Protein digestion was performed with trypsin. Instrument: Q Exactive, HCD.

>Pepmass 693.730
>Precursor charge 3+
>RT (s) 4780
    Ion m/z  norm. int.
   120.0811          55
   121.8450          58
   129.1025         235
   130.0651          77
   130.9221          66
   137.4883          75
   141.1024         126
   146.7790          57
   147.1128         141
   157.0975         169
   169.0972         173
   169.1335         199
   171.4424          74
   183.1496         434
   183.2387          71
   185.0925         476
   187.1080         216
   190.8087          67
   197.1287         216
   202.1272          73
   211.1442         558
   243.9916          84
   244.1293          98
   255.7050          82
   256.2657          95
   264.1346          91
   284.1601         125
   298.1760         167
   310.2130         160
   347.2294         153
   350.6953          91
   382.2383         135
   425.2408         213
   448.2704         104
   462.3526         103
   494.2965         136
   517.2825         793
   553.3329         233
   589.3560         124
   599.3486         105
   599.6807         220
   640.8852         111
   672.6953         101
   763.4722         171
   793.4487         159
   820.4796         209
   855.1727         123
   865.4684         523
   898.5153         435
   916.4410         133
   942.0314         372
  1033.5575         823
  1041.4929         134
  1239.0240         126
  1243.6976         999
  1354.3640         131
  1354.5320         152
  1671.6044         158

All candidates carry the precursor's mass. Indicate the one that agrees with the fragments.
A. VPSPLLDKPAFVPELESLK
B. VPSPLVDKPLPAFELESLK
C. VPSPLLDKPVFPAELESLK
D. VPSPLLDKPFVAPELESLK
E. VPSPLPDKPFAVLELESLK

B
The b and y ions that match come to 9 for A, 13 for B, 11 for C, 9 for D and 9 for E.

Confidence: 99%
Matched peaks: 120.0811 = F immonium, 129.1025 = y1-H2O+, 141.1024 = int PA-CO, 147.1128 = y1+, 157.0975 = int PS-CO, 169.0972 = int PA, 169.1335 = a2+, 183.1496 = int PL-CO, 185.0925 = int PS, 197.1287 = b2+, 211.1442 = int PL, 244.1293 = int DK, 284.1601 = b3+, 298.1760 = int SPL, 310.2130 = int PLV, 347.2294 = y3+, 350.6953 = y6-H2O++, 425.2408 = int PLVD, 494.2965 = b5+, 517.2825 = y9++, 553.3329 = int PLVDK, 589.3560 = y5+, 599.3486 = b12-NH3++, 793.4487 = y14++, 865.4684 = y7+, 898.5153 = y16++, 942.0314 = y17++, 1033.5575 = y9+, 1243.6976 = y11+